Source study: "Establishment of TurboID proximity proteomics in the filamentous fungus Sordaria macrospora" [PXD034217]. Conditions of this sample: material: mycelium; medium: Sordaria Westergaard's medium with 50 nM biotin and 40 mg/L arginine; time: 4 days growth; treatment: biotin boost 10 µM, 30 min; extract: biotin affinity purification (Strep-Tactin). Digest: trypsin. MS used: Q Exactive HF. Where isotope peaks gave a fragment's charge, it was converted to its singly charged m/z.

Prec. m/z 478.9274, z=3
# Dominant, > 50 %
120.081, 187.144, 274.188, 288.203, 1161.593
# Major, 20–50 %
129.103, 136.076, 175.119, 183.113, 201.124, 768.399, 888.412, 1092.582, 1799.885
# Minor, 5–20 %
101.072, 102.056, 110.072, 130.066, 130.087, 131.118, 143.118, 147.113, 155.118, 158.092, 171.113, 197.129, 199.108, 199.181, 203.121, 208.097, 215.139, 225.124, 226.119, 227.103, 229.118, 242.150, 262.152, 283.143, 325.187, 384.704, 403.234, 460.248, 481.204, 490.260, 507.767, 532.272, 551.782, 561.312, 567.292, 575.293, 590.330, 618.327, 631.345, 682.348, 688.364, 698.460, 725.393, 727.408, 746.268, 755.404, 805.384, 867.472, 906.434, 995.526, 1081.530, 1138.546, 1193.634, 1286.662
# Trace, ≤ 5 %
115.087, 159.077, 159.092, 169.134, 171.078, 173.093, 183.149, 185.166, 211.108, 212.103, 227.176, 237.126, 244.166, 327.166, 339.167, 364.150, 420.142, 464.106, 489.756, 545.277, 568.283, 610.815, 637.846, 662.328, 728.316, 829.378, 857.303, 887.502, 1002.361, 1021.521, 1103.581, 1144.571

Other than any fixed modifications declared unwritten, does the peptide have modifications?
No, nothing to report.

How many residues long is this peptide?
The peptide is 12 residues long.

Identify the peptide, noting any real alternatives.
  LQTPQVHVEDLR	99%

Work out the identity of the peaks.
  101.07 immonium Q
  102.06 immonium E
  110.07 immonium H
  158.09 y1-NH3
  175.12 y1
  225.12 b2-NH3
  242.15 b2
  288.20 y2
  325.19 b3-H2O
  327.17 QTP internal
  384.70 y6++
  403.23 y3
  481.20 HVED internal
  489.76 y8-NH3++
  507.77 b9-H2O++
  532.27 y4
  561.31 PQVHV internal
  631.35 y5
  768.40 y6
  867.47 y7
  995.53 y8
  1092.58 y9
  1193.63 y10

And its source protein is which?
Uncharacterized protein (SMACR_01372, A0A8S8ZR25), residues 470 to 481.

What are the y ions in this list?
y1, y2, y3, y4, y5, y6, y7, y8, y9 and y10.

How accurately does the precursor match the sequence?
We calculate m/z 478.9282, so the error is -1.6 ppm.

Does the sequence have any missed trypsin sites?
None were missed.